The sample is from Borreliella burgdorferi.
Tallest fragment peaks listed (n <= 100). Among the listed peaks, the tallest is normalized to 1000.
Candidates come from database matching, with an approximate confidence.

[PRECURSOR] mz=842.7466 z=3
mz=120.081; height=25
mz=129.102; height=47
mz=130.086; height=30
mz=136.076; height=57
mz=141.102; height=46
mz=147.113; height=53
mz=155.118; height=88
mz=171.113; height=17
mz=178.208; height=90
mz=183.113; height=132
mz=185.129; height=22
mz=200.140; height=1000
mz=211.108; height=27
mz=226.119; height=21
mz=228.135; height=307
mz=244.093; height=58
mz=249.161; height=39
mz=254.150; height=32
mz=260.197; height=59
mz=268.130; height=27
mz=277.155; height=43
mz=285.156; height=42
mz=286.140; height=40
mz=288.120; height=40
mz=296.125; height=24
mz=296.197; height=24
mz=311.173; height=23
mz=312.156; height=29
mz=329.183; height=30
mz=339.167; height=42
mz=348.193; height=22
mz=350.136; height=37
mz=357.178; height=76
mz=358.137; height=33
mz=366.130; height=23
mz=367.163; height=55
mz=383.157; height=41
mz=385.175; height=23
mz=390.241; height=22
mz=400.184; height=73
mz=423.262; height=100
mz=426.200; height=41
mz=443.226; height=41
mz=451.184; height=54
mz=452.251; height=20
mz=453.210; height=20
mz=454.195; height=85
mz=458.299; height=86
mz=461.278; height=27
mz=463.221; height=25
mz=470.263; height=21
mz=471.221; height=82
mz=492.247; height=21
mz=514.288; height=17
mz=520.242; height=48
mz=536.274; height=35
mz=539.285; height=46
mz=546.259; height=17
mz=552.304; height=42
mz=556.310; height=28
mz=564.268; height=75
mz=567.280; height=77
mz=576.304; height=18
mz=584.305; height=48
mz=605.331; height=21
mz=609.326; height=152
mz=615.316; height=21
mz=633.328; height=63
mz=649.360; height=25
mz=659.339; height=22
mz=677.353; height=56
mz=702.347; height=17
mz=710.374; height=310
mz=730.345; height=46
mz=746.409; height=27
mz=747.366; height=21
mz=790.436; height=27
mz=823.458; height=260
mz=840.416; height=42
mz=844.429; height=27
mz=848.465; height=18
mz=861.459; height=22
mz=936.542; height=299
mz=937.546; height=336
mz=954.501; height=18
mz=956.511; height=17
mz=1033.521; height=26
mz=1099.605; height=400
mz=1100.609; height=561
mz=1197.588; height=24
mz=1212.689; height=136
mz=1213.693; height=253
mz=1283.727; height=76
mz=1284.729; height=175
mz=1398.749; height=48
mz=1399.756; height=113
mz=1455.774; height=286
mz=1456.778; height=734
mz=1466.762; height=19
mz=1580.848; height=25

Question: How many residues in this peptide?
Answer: 21 residues.

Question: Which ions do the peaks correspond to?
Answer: y(1)-H2O 129.102; y(1)-NH3 130.086; Y immonium 136.076; y(1) 147.113; internal GDA 244.093; y(2) 260.197; internal NIG 285.156; internal IGD 286.140; internal TGE 288.120; internal ALY 348.193; internal GEY 350.136; internal IGDA 357.178; internal LYL 390.241; internal NIGD 400.184; y(3) 423.262; internal TGEY 451.184; internal ALYL 461.278; internal DALY 463.221; y(4) 552.304; y(5) 609.326; y(6) 710.374; y(7) 823.458; y(8) 936.542; y(8) iso1 937.546; y(9) 1099.605; y(10) 1212.689; y(11) 1283.727; y(12) 1398.749; y(13) 1455.774

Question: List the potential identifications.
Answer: (+42.01)-IT(+79.97)S(+79.97)VIKNIGDALYLITGEYIK (confident)